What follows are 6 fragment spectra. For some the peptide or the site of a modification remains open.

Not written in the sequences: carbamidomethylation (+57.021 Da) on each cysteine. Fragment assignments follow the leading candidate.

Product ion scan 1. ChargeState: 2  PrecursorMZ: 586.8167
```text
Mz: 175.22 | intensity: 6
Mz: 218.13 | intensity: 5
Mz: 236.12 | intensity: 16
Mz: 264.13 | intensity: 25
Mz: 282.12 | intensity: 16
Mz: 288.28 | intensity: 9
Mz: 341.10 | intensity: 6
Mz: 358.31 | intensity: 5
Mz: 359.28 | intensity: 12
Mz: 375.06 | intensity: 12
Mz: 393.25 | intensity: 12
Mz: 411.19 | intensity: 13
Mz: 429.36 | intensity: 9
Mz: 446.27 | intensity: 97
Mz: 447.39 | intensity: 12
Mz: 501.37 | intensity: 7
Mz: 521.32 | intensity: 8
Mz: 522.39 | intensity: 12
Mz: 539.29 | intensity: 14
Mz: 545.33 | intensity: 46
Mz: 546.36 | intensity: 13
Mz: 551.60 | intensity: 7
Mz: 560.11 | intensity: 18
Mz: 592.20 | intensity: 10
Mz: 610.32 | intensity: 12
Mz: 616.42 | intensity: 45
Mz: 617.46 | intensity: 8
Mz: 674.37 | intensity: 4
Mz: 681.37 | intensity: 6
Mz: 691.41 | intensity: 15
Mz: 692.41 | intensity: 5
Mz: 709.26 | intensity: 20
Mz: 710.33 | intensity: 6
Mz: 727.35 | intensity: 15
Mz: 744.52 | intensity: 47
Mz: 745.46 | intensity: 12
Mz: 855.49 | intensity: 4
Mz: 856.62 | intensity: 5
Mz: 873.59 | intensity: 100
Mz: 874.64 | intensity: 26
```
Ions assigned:
- y1, 175.22
- b2-H2O, 282.12
- y2, 288.28
- y3, 359.28
- b3-H2O, 411.19
- b3 or y4-NH3, 429.36
- y4, 446.27
- y4 isotope, 447.39
- y9 2+, 501.37
- b4-H2O, 539.29
- y5, 545.33
- y5 isotope, 546.36
- b5-H2O, 610.32
- y6, 616.42
- y6 isotope, 617.46
- b6, 727.35
- y7, 744.52
- y7 isotope, 745.46
- y8-H2O, 855.49
- y8-NH3, 856.62
- y8, 873.59
- y8 isotope, 874.64
Match: (ac)-EKEQAVSALR (probable)
PTMs: acetylation on the N-terminus; Backbone bonds with an ion: 9 of 9

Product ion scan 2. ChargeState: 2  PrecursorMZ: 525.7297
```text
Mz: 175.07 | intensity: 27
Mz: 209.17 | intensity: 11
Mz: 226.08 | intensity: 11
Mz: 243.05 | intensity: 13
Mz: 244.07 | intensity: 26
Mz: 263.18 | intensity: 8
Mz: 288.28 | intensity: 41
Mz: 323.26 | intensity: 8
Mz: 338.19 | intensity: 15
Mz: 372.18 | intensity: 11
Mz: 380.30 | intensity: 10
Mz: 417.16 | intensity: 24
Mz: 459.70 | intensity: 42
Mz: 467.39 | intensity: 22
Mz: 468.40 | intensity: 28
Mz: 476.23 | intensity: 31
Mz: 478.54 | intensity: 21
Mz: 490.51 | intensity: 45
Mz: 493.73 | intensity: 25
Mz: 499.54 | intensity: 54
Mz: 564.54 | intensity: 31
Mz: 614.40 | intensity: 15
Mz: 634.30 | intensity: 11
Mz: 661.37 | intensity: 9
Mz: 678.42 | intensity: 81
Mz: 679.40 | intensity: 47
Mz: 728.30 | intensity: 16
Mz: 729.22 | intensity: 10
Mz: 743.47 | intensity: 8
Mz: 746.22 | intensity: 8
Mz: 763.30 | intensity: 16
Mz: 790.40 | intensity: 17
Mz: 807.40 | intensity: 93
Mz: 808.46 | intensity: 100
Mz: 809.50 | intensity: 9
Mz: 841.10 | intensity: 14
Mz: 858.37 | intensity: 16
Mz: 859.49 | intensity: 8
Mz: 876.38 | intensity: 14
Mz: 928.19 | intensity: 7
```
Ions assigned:
- y1, 175.07
- b2-NH3, 226.08
- b2, 243.05
- y2, 288.28
- b3, 372.18
- y3, 417.16
- b5, 634.30
- y5-H2O, 661.37
- y5, 679.40
- b6-NH3, 746.22
- b6, 763.30
- y6-H2O, 790.40
- y6, 808.46
- y6 isotope, 809.50
- b7-H2O, 858.37
- b7, 876.38
Match: NQEN(deam)M(ox)EIR (favoured) / N(deam)QENM(ox)EIR (outside chance) / NQ(deam)ENM(ox)EIR (outside chance)
Same sequence; the site is what is uncertain.

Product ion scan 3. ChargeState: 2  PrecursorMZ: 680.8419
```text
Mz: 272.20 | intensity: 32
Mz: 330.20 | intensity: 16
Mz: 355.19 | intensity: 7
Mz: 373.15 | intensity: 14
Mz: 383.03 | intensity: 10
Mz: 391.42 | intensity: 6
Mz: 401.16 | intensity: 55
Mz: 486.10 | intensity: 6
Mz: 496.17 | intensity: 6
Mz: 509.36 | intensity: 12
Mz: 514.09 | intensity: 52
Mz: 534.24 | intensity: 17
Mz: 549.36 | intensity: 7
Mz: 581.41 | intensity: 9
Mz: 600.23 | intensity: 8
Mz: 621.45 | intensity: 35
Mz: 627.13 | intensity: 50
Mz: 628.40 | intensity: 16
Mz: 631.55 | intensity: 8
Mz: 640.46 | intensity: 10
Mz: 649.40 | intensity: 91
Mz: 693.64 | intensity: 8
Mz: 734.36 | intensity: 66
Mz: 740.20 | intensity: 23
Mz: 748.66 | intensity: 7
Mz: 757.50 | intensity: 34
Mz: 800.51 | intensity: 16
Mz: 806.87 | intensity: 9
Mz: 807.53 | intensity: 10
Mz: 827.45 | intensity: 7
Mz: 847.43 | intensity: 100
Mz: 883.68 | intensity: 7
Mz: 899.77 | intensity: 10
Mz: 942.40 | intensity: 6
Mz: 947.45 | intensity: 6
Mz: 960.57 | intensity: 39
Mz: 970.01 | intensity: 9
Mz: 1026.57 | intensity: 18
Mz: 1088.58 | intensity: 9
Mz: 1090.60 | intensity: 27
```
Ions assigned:
- b3, 330.20
- a4, 373.15
- b4-H2O, 383.03
- b4, 401.16
- a5, 486.10
- b5-H2O, 496.17
- b5, 514.09
- y5, 534.24
- y6, 621.45
- y7, 734.36
- b8, 827.45
- y8, 847.43
- b9, 942.40
- y9, 960.57
- y11, 1088.58
Match: (+26)-MDGAIILSDSGQK (probable)
PTMs: an acetaldehyde adduct on the N-terminus; Backbone bonds with an ion: 8 of 12

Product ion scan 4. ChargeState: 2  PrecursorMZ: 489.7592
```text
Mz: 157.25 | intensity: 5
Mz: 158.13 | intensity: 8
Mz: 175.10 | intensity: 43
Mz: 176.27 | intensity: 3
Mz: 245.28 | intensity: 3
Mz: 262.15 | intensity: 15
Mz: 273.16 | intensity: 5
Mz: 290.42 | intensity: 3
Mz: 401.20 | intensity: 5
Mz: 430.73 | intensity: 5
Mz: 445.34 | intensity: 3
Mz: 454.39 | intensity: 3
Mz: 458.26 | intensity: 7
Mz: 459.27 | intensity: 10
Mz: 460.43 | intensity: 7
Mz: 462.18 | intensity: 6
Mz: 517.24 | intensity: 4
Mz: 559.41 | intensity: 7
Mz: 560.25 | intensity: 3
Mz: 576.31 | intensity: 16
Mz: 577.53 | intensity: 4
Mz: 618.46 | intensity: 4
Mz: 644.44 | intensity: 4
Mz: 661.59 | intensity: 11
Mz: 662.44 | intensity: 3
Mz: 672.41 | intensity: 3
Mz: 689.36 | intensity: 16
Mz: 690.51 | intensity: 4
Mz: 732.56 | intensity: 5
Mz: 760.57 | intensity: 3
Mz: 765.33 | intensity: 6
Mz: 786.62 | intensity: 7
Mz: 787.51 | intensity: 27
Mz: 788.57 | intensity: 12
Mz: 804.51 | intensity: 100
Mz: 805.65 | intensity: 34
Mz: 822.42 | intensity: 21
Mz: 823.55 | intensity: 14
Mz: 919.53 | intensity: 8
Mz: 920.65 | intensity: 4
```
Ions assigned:
- y1-NH3, 158.13
- y1, 175.10
- y2-NH3, 273.16
- b4-NH3, 445.34
- b4, 462.18
- y4, 517.24
- b5, 576.31
- y5, 618.46
- b6-NH3, 672.41
- b6, 689.36
- b6 isotope, 690.51
- y6, 765.33
- b7-NH3, 787.51
- b7-NH3 isotope, 788.57
- b7, 804.51
- b7 isotope, 805.65
- y7, 822.42
- y7 isotope, 823.55
Match: RGFTNIN(deam)R (secure)
PTMs: deamidation on N7; Backbone bonds with an ion: 7 of 7

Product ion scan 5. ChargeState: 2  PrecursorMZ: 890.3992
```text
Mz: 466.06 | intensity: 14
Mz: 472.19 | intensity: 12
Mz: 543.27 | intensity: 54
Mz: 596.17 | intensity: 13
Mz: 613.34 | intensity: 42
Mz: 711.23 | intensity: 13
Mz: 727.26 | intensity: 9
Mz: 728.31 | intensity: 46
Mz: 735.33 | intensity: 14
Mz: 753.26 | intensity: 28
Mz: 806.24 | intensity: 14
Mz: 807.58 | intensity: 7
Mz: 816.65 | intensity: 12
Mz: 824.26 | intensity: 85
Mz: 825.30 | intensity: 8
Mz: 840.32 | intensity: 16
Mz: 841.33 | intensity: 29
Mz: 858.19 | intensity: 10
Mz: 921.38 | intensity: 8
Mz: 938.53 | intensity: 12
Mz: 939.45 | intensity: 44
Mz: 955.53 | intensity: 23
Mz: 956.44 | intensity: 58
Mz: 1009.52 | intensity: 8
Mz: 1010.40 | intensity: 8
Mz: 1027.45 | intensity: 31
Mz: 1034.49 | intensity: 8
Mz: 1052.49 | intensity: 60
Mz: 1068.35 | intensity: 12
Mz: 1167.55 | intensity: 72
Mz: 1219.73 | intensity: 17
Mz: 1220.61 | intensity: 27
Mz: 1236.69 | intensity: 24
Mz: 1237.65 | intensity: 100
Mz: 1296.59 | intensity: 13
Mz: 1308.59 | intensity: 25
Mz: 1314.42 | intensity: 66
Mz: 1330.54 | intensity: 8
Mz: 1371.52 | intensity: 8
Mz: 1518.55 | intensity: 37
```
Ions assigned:
- y4, 466.06
- b4, 472.19
- b5, 543.27
- y5-NH3, 596.17
- y5, 613.34
- y6-NH3, 711.23
- y6, 728.31
- b7-H2O, 735.33
- b7, 753.26
- b8-H2O, 806.24
- b8-NH3, 807.58
- b8 or y7-NH3, 824.26
- y7, 841.33
- b9-H2O, 921.38
- b9, 939.45
- y8, 956.44
- y9-H2O, 1009.52
- y9-NH3, 1010.40
- y9, 1027.45
- b10-H2O, 1034.49
- b10, 1052.49
- b11, 1167.55
- y11-NH3, 1220.61
- y11, 1237.65
- b12-H2O, 1296.59
- y12, 1308.59
- b12, 1314.42
- b13, 1371.52
- b14, 1518.55
Match: LWGDAPLADLDFGM(ox)N(deam)Q (favoured) / LWGDAPLADLDFGM(ox)NQ(deam) (outside chance)
Same sequence; the site is what is uncertain.

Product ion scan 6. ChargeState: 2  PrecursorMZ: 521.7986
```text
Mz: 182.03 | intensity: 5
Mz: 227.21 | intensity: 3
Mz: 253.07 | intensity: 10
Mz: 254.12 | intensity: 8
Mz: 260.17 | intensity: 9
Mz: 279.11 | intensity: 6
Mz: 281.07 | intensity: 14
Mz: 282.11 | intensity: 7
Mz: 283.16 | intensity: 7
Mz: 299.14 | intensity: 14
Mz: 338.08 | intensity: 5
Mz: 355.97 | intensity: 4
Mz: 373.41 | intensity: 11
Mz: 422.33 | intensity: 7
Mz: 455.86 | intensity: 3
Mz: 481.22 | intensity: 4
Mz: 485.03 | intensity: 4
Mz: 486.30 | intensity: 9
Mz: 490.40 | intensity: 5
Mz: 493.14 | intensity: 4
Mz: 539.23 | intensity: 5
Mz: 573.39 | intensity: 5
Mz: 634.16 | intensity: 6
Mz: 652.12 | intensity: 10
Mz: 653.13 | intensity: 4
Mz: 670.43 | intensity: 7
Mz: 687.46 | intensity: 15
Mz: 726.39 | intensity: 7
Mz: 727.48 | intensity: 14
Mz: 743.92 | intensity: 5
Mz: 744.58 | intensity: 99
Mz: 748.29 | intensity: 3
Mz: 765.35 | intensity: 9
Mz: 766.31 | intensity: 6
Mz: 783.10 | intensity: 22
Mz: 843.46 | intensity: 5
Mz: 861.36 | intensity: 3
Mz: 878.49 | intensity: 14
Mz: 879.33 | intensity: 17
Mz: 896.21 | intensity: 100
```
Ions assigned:
- b2-H2O, 182.03
- y2, 260.17
- b3-H2O, 281.07
- b3, 299.14
- b4-H2O, 338.08
- y3, 373.41
- y8 2+, 422.33
- y4, 486.30
- b6-H2O, 539.23
- y5, 573.39
- b7-H2O, 652.12
- b7-H2O isotope, 653.13
- y6, 687.46
- y7-H2O, 726.39
- y7-NH3, 727.48
- y7, 744.58
- b8-H2O, 765.35
- y8, 843.46
- b9-H2O, 878.49
- b9-NH3, 879.33
- b9, 896.21
Match: (fo)-NGVGNSILIK (favoured)

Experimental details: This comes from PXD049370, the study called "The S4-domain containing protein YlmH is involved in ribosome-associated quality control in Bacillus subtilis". Species sampled: Bacillus subtilis subsp. subtilis str. 168. The proteins had been digested by trypsin. The measurements were made on Q Exactive Plus. Low-resolution MS/MS; allow 0.5 m/z on fragment masses.